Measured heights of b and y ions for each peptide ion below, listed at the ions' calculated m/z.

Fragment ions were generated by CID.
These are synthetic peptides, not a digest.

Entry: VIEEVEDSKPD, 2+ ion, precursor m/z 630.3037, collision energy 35
(213.160;400) (b2)
(231.098;4399) (y2)
(342.202;300) (b3)
(359.193;1300) (y3)
(446.225;1100) (y4)
(471.245;1000) (b4)
(515.259;900) (b9²⁺)
(524.227;700) (y9²⁺)
(561.251;1700) (y5)
(563.785;1400) (b10²⁺)
(570.313;2300) (b5)
(580.770;700) (y10²⁺)
(690.294;3201) (y6)
(699.356;1000) (b6)
(789.362;1200) (y7)
(814.383;1200) (b7)
(901.415;2900) (b8)
(918.405;1200) (y8)
(1029.510;10000) (b9)
(1047.448;3000) (y9)

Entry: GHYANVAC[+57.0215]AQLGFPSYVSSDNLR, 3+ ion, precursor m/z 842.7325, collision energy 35
(288.203;200) (y2)
(321.653;100) (b6²⁺)
(357.172;200) (b7²⁺)
(358.151;100) (b3)
(395.706;100) (y7²⁺)
(402.246;300) (y3)
(429.188;200) (b4)
(517.273;300) (y4)
(520.754;100) (y9²⁺)
(536.735;400) (b10²⁺)
(543.231;500) (b5)
(569.280;4700) (y10²⁺)
(593.277;1300) (b11²⁺)
(604.305;1200) (y5)
(621.788;400) (b12²⁺)
(642.299;1600) (b6)
(671.325;1000) (y12²⁺)
(691.337;2900) (y6)
(695.322;6499) (b13²⁺)
(713.337;500) (b7)
(727.867;1300) (y13²⁺)
(743.848;1300) (b14²⁺)
(787.364;700) (b15²⁺)
(790.405;2100) (y7)
(791.897;1100) (y14²⁺)
(827.415;1500) (y15²⁺)
(868.896;1400) (b16²⁺)
(873.367;600) (b8)
(907.431;700) (y16²⁺)
(918.430;2500) (b17²⁺)
(942.949;300) (y17²⁺)
(944.404;700) (b9)
(953.469;1600) (y8)
(961.946;1100) (b18²⁺)
(992.483;100) (y18²⁺)
(1005.462;400) (b19²⁺)
(1040.501;700) (y9)
(1049.505;200) (y19²⁺)
(1062.976;300) (b20²⁺)
(1072.463;1000) (b10)
(1085.023;100) (y20²⁺)
(1119.997;500) (b21²⁺)
(1137.553;10000) (y10)
(1176.539;500) (b22²⁺)
(1185.547;900) (b11)
(1242.568;700) (b12)
(1284.622;700) (y11)
(1341.643;2200) (y12)
(1389.637;2400) (b13)
(1454.727;300) (y13)

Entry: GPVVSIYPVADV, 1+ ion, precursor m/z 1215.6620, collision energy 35
(403.219;600) (y4)
(500.271;3101) (y5)
(553.334;600) (b6)
(663.335;6299) (y6)
(716.398;2500) (b7)
(776.419;200) (y7)
(813.451;300) (b8)
(863.451;600) (y8)
(912.519;2000) (b9)
(962.519;400) (y9)
(983.556;10000) (b10)
(1098.583;5200) (b11)
(1158.641;500) (y11)

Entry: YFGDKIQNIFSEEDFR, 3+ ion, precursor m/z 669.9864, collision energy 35
(283.632;1801) (y4²⁺)
(311.139;1500) (b2)
(322.187;1500) (y2)
(391.669;300) (y6²⁺)
(437.214;500) (y3)
(465.204;1000) (y7²⁺)
(483.187;800) (b4)
(521.746;300) (y8²⁺)
(540.280;5200) (b9²⁺)
(566.257;1100) (y4)
(578.767;400) (y9²⁺)
(611.282;300) (b5)
(613.814;2800) (b10²⁺)
(642.796;1000) (y10²⁺)
(657.330;1300) (b11²⁺)
(695.299;1300) (y5)
(699.338;100) (y11²⁺)
(721.851;300) (b12²⁺)
(724.366;400) (b6)
(763.386;300) (y12²⁺)
(782.332;4900) (y6)
(786.372;500) (b13²⁺)
(820.899;300) (y13²⁺)
(843.886;1600) (b14²⁺)
(849.410;10000) (y14²⁺)
(852.425;800) (b7)
(917.420;700) (b15²⁺)
(922.944;900) (y15²⁺)
(929.400;7500) (y7)
(966.468;1300) (b8)
(1042.484;200) (y8)
(1079.552;1100) (b9)
(1156.527;300) (y9)
(1226.620;300) (b10)

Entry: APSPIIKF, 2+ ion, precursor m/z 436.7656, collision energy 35
(166.086;1163) (y1)
(169.097;2209) (b2)
(256.129;1744) (b3)
(260.678;116) (y4²⁺)
(294.181;1976) (y2)
(309.205;930) (y5²⁺)
(353.182;5464) (b4)
(354.226;233) (b7²⁺)
(401.247;10000) (y7²⁺)
(407.265;1047) (y3)
(466.266;465) (b5)
(520.349;814) (y4)
(579.350;2441) (b6)
(617.402;4651) (y5)
(704.434;4768) (y6)
(707.445;1860) (b7)
(801.487;349) (y7)

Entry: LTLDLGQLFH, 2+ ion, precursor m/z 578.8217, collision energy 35
(215.139;2000) (b2)
(303.145;1300) (y2)
(328.223;200) (b3)
(357.700;200) (y6²⁺)
(415.214;200) (y7²⁺)
(416.229;2100) (y3)
(443.250;3000) (b4)
(471.756;3899) (y8²⁺)
(522.280;1200) (y9²⁺)
(544.288;1400) (y4)
(556.334;3701) (b5)
(601.309;10000) (y5)
(613.356;500) (b6)
(714.393;3401) (y6)
(741.414;800) (b7)
(829.420;4399) (y7)
(854.498;800) (b8)
(942.504;5898) (y8)
(1001.567;500) (b9)
(1043.552;400) (y9)

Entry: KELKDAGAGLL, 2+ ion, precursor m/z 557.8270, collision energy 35
(245.186;600) (y2)
(258.145;900) (b2)
(302.207;300) (y3)
(343.198;500) (b6²⁺)
(371.229;2900) (b3)
(371.708;500) (b7²⁺)
(373.245;300) (y4)
(407.227;500) (b8²⁺)
(429.258;200) (y9²⁺)
(430.266;900) (y5)
(435.738;700) (b9²⁺)
(492.280;10000) (b10²⁺)
(493.779;400) (y10²⁺)
(499.324;4600) (b4)
(501.303;6802) (y6)
(614.351;3401) (b5)
(616.330;3101) (y7)
(685.388;1801) (b6)
(742.409;700) (b7)
(744.425;800) (y8)
(813.446;1801) (b8)
(857.509;2500) (y9)
(870.468;1100) (b9)
(983.552;700) (b10)
(986.552;2800) (y10)

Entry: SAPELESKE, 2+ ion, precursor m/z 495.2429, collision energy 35
(148.060;200) (y1)
(159.076;200) (b2)
(363.187;200) (y3)
(416.208;10000) (y7²⁺)
(421.716;400) (b8²⁺)
(605.314;100) (y5)
(627.298;300) (b6)
(714.330;100) (b7)
(831.409;1000) (y7)
(842.425;1400) (b8)

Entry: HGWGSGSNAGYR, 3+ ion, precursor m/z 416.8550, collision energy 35
(175.119;545) (y1)
(195.088;182) (b2)
(233.624;545) (y4²⁺)
(263.114;545) (b5²⁺)
(290.646;2000) (y5²⁺)
(291.625;364) (b6²⁺)
(334.162;728) (y6²⁺)
(335.141;1637) (b7²⁺)
(338.182;1091) (y2)
(362.672;728) (y7²⁺)
(381.167;364) (b3)
(392.162;1637) (b8²⁺)
(395.204;10000) (y3)
(406.188;545) (y8²⁺)
(427.681;7271) (b9²⁺)
(438.188;364) (b4)
(456.191;909) (b10²⁺)
(466.241;3455) (y4)
(525.220;909) (b5)
(537.723;364) (b11²⁺)
(580.284;1818) (y5)
(582.242;1273) (b6)
(669.274;1091) (b7)
(783.317;909) (b8)

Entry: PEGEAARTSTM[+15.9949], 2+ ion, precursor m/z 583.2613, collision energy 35
(227.103;3333) (b2)
(267.101;2106) (y2)
(284.124;1053) (b3)
(354.133;351) (y3)
(406.698;526) (b8²⁺)
(413.167;1404) (b4)
(455.181;351) (y4)
(470.214;351) (y9²⁺)
(484.204;1404) (b5)
(500.738;2280) (b10²⁺)
(534.735;702) (y10²⁺)
(555.241;877) (b6)
(611.282;1228) (y5)
(682.319;2632) (y6)
(711.342;1930) (b7)
(753.356;4385) (y7)
(812.390;877) (b8)
(882.399;1578) (y8)
(899.422;1228) (b9)
(939.420;10000) (y9)
(1000.469;2808) (b10)
(1068.463;1053) (y10)

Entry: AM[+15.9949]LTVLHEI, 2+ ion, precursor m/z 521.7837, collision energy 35
(219.080;1714) (b2)
(261.145;1143) (y2)
(332.164;1143) (b3)
(356.205;571) (y6²⁺)
(391.715;1428) (b7²⁺)
(398.203;1714) (y3)
(412.747;571) (y7²⁺)
(433.212;1714) (b4)
(456.236;10000) (b8²⁺)
(486.265;1714) (y8²⁺)
(511.287;2571) (y4)
(532.280;571) (b5)
(610.356;1143) (y5)
(645.364;571) (b6)
(711.404;2856) (y6)
(782.423;1428) (b7)
(824.488;4285) (y7)
(911.466;2285) (b8)

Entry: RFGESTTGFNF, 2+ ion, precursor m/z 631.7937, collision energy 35
(280.129;2100) (y2)
(304.177;200) (b2)
(361.198;300) (b3)
(418.698;100) (b8²⁺)
(427.198;500) (y3)
(484.219;1400) (y4)
(490.241;1400) (b4)
(492.233;1400) (b9²⁺)
(549.254;10000) (b10²⁺)
(577.273;700) (b5)
(585.267;1200) (y5)
(678.321;1600) (b6)
(686.314;400) (y6)
(773.346;600) (y7)
(779.368;2000) (b7)
(836.390;1300) (b8)
(902.389;700) (y8)
(959.411;200) (y9)
(983.458;5601) (b9)
(1097.501;1200) (b10)